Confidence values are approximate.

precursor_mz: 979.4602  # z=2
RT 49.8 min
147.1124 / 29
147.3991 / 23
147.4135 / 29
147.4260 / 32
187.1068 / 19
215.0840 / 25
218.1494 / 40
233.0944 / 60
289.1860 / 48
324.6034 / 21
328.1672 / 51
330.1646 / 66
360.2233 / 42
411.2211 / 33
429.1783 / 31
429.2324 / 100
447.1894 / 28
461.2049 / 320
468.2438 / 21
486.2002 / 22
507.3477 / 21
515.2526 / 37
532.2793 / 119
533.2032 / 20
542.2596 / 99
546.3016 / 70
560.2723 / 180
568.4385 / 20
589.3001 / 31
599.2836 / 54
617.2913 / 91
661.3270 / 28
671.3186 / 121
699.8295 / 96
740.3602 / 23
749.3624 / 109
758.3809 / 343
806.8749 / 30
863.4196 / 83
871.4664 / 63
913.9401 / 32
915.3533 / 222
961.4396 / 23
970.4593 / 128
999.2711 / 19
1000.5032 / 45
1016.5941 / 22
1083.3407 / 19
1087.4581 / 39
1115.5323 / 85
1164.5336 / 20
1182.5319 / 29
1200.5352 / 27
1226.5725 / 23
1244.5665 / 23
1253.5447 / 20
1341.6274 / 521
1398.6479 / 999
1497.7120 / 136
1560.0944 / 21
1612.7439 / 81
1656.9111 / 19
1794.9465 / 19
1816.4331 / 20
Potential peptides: {"MTLDVGPEDELPDWAAAK": 0.99}
Modified residues: none; Chemical formula: C86H132N20O30S; Intensity explained: 85%; Bond coverage: 17 of 17; Residues the ladder does not order: none
Ion assignments:
147.1124: y1
215.0840: b2-H2O
218.1494: y2
233.0944: b2
289.1860: y3
328.1672: b3-H2O
330.1646: internal TLD
360.2233: y4
429.2324: internal TLDV
461.2049: b4
532.2793: a5
542.2596: b5-H2O
546.3016: y5
560.2723: b5
589.3001: a6
599.2836: b6-H2O
617.2913: b6
661.3270: y6
671.3186: y12++
699.8295: y13++
749.3624: y14++
758.3809: y7
806.8749: y15++
863.4196: y16++
871.4664: y8
913.9401: y17++
970.4593: precursor-H2O++
1000.5032: y9
1087.4581: b10
1115.5323: y10
1182.5319: b11-H2O
1200.5352: b11
1226.5725: y11-H2O
1244.5665: y11
1341.6274: y12
1398.6479: y13
1497.7120: y14
1612.7439: y15

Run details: The sample: run type: standard. Fragmentation was done with HCD. Source: synthetic peptides.